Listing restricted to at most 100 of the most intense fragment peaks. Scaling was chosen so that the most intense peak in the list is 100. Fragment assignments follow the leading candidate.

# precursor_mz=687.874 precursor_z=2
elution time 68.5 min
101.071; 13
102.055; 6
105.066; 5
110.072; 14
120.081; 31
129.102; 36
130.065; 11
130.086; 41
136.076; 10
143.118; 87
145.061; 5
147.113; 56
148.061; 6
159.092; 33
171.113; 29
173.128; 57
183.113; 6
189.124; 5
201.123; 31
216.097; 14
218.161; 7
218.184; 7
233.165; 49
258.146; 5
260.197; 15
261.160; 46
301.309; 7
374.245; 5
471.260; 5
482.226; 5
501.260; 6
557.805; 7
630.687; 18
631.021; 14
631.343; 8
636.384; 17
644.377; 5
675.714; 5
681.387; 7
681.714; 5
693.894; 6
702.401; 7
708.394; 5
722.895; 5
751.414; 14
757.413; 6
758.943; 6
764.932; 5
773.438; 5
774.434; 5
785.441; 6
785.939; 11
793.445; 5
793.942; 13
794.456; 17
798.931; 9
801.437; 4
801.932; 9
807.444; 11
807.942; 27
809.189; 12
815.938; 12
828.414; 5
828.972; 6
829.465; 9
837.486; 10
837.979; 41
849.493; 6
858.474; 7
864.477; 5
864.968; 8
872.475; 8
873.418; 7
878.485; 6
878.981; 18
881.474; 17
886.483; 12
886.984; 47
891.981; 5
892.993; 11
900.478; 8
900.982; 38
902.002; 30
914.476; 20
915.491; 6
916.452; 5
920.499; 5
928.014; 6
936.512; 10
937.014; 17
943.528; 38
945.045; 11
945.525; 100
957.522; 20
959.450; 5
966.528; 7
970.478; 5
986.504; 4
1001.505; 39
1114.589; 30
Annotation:
120.081: F immonium
129.102: y1-H2O
130.086: y1-NH3
136.076: Y immonium
147.113: y1
233.165: a2
261.160: b2
374.245: b3
501.260: y8++
557.805: y9++
631.343: y10++
636.384: y5
751.414: y6
914.476: y7
1001.505: y8
1114.589: y9
Proposed sequence: LFLSYDYAVRK
Conf.: high
PTMs: none
Monoisotopic mass: 1373.7343 Da
Share of listed intensity explained: 26%
Cleavages seen: 7 of 10
Source protein: Prenylcysteine oxidase 1 (Pcyox1, Q9CQF9)
Residues: 421-431
Order taken from the database: Y7-R10

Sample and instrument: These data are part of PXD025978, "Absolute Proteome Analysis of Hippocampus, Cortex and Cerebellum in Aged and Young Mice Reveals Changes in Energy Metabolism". Source organism: Mus musculus. Conditions of this sample: strain: C57BL/10J; extract: SDS lysate, MED FASP LysC and trypsin digest. Digestion of the proteins employed trypsin. Spectra were acquired by HCD fragmentation; the instrument was Q Exactive HF.